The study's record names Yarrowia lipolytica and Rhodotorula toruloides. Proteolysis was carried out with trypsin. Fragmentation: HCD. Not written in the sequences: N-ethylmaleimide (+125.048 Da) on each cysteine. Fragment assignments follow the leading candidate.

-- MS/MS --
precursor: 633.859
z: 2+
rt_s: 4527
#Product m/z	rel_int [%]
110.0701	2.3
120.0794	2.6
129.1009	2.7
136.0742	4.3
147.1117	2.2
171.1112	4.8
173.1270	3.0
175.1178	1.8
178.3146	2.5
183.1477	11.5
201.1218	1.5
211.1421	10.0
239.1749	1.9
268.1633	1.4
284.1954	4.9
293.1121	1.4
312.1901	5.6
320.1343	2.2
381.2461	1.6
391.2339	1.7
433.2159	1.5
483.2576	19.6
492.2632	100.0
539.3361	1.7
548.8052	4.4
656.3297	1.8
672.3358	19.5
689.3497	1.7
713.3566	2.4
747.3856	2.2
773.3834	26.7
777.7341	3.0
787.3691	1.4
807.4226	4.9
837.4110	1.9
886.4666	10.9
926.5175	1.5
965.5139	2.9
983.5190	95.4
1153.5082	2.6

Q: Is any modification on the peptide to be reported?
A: No modifications to list.

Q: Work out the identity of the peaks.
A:
y1 +K 147.11
y5 672.34
y6 +T 773.38
y7 +L 886.47
y8 +P 983.52
y8^2 492.26
y9^2 +I 548.81
b2 +LG 171.11
b3 +I 284.20
b4 +P 381.25
y1-18 129.10
y8-18 965.51
y8-18^2 483.26
internal TV-28 173.13
internal IP-28 183.15
internal TV 201.12
internal IP 211.14
internal GIP 268.16
internal PLT 312.19

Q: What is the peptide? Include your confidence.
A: LGIPLTPCTVK, probability 0.99